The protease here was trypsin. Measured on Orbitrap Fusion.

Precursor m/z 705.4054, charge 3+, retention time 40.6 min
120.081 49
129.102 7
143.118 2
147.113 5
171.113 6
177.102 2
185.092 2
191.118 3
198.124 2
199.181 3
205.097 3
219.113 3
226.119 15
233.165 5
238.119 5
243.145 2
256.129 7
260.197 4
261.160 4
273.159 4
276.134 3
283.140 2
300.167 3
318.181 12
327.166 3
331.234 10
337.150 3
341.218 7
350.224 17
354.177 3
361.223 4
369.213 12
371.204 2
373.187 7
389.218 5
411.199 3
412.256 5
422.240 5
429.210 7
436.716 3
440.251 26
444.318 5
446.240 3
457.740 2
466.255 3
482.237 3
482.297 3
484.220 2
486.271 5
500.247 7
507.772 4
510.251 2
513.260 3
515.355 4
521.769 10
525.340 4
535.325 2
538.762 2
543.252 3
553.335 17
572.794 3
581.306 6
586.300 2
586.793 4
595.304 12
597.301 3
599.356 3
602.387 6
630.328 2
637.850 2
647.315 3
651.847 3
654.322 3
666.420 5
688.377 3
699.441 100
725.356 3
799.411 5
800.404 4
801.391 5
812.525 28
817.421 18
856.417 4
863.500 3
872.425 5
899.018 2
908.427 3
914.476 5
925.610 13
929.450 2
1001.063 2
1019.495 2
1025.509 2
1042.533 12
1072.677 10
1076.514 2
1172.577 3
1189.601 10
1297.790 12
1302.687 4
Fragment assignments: 147.113: y(1), 260.197: y(2), 331.234: y(3), 444.318: y(4), 515.355: y(5), 602.387: y(6), 699.441: y(7), 350.224: y(7) 2+, 812.525: y(8), 925.610: y(9), 1072.677: y(10), 1297.790: y(12), 863.500: y(16) 2+, 899.018: y(17) 2+, 1001.063: y(19) 2+, 171.113: b(2), 318.181: b(3), 389.218: b(4), 446.240: b(5), 688.377: b(7), 817.421: b(8), 914.476: b(9), 457.740: b(9) 2+, 1042.533: b(10), 521.769: b(10) 2+, 1189.601: b(11), 595.304: b(11) 2+, 1302.687: b(12), 651.847: b(12) 2+, 129.102: y(1)-H2O, 341.218: y(7)-H2O 2+, 371.204: b(4)-H2O, 543.252: b(6)-NH3, 799.411: b(8)-H2O, 1025.509: b(10)-NH3, 513.260: b(10)-NH3 2+, 1172.577: b(11)-NH3, 586.300: b(11)-H2O 2+, 586.793: b(11)-NH3 2+, 143.118: a(2), 361.223: a(4), 177.102: internal GF-CO, 185.092: internal PS, 191.118: internal FA-CO, 198.124: internal PQ-CO, 205.097: internal GF, 219.113: internal FA, 226.119: internal PQ, 233.165: internal FI-CO, 238.119: internal PSA-H2O, 243.145: internal NK, 256.129: internal PSA, 261.160: internal FI, 276.134: internal QF, 300.167: internal GNK, 369.213: internal IPSA, 373.187: internal PQF, 429.210: internal GNKE, 440.251: internal PSAIA, 486.271: internal PQFI, 553.335: internal PSAIAI, 599.356: internal PQFII, 120.081: immonium F
Best match: LGFAGNKEPQFIIPSAIAIK (very high, 99%)
Elemental formula: C100H160N24O26
Mass error: +0.4 ppm
Cleavages seen: 18 of 19
Neutral mass: 2113.194 Da
Residues whose order the peaks leave open: N6-K7